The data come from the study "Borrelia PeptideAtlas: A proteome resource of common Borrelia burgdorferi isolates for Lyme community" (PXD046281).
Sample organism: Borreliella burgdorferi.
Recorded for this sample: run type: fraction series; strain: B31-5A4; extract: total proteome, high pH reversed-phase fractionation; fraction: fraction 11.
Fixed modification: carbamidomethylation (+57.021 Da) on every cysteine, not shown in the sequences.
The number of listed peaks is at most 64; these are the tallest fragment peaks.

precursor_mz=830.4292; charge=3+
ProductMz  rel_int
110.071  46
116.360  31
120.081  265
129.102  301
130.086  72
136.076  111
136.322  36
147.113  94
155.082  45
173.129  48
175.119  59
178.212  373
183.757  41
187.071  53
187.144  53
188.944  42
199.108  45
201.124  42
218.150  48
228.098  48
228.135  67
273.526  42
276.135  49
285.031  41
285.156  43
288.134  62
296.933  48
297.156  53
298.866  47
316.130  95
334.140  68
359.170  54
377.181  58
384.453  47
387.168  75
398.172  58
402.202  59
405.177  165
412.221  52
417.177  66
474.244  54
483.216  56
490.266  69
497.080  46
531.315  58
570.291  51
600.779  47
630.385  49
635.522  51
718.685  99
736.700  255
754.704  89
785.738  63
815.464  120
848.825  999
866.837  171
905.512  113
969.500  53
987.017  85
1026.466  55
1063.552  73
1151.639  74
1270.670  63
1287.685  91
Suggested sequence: unassigned
Neutral mass: 2488.266 Da